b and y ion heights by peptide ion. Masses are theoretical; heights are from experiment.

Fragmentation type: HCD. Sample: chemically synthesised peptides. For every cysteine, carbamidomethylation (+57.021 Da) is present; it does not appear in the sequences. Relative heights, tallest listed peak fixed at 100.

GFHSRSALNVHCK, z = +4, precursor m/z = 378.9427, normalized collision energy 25
147.113 (4) y1
205.097 (5) b2
222.605 (7) y3++
272.139 (3) y4++
293.148 (3) b5++
307.143 (18) y2
324.167 (2) b9+++
329.160 (3) y5++
336.664 (2) b6++
342.156 (4) b3
372.183 (10) b7++
385.703 (1) y6++
391.205 (23) y10+++
428.725 (10) b8++
436.891 (100) y11+++
444.202 (24) y3
464.737 (2) y8++
485.746 (21) b9++
485.914 (3) y12+++
535.281 (2) b10++
543.271 (4) y4
586.304 (6) y10++
657.314 (4) y5
743.358 (2) b7
856.442 (3) b8
970.485 (3) b9

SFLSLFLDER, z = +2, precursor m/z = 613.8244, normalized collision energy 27
175.119 (4) y1
235.108 (83) b2
304.162 (23) y2
348.192 (21) b3
396.716 (3) y6++
419.188 (14) y3
435.224 (12) b4
496.774 (6) y8++
532.273 (23) y4
548.308 (3) b5
679.341 (75) y5
695.376 (2) b6
792.425 (36) y6
879.457 (100) y7
992.541 (57) y8

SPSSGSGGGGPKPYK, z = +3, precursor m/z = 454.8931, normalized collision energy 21
147.113 (3) y1
185.092 (30) b2
272.124 (5) b3
359.156 (3) b4
407.229 (3) y3
430.735 (4) y9++
474.251 (7) y10++
502.762 (32) y11++
546.278 (35) y12++
589.794 (100) y13++
608.783 (3) b14++
638.320 (5) y14++

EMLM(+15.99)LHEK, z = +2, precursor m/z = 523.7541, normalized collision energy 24
147.113 (24) y1
261.090 (41) b2
276.155 (41) y2
337.171 (10) y5++
374.174 (7) b3
393.713 (62) y6++
413.214 (41) y3
459.233 (34) y7++
521.210 (7) b4
526.298 (66) y4
673.334 (62) y5
771.353 (14) b6
786.418 (100) y6
900.395 (14) b7
917.458 (7) y7

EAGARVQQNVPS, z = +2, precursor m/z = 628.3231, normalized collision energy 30
201.087 (2) b2
203.103 (100) y2
302.171 (2) y3
420.720 (4) b8++
477.741 (14) b9++
485.247 (1) b5
527.275 (10) b10++
584.315 (2) b6
712.374 (5) b7
840.432 (6) b8
954.475 (16) b9
1053.544 (45) b10

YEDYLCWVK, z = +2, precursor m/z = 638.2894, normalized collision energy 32
147.113 (42) y1
246.181 (11) y2
293.113 (47) b2
408.140 (36) b3
432.261 (22) y3
592.291 (51) y4
705.375 (33) y5
868.439 (28) y6
983.466 (100) y7
1112.508 (35) y8

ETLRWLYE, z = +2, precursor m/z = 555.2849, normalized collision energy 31
148.060 (77) y1
231.098 (7) b2
311.124 (100) y2
343.685 (1) b5++
400.227 (3) b6++
424.208 (2) y3
481.758 (1) b7++
500.283 (15) b4
686.362 (22) b5
766.388 (11) y5
799.446 (96) b6
879.472 (23) y6
962.509 (35) b7
980.520 (5) y7

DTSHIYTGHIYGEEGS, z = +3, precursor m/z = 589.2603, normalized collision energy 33
106.050 (62) y1
163.071 (36) y2
217.082 (5) b2
292.114 (1) y3
359.164 (2) b6++
441.173 (31) b4
506.728 (100) b9++
554.257 (26) b5
563.270 (26) b10++
644.801 (10) b11++
673.312 (17) b12++
717.320 (7) b6
737.833 (22) b13++
802.355 (4) b14++
818.368 (3) b7
830.866 (2) b15++
875.389 (15) b8
1012.448 (19) b9
1125.532 (6) b10

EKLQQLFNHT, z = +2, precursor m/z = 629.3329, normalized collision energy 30
120.066 (6) y1
257.124 (72) y2
258.145 (40) b2
371.167 (50) y3
371.229 (92) b3
499.287 (16) b4
500.764 (4) y8++
518.236 (64) y4
564.812 (46) y9++
569.804 (60) b9++
627.346 (10) b5
631.320 (66) y5
740.430 (14) b6
759.378 (52) y6
887.437 (60) y7
1000.521 (100) y8
1001.541 (64) b8

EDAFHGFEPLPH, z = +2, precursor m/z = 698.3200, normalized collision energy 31
156.077 (51) y1
245.077 (3) b2
253.130 (100) y2
316.114 (9) b3
366.214 (2) y3
463.266 (11) y4
467.233 (14) y8++
515.717 (3) b9++
540.767 (3) y9++
576.285 (5) y10++
592.309 (5) y5
600.241 (12) b5
633.799 (1) y11++
657.263 (7) b6
739.377 (2) y6
796.399 (15) y7
804.331 (8) b7
933.374 (21) b8
1030.427 (6) b9
1080.526 (1) y9
1143.510 (29) b10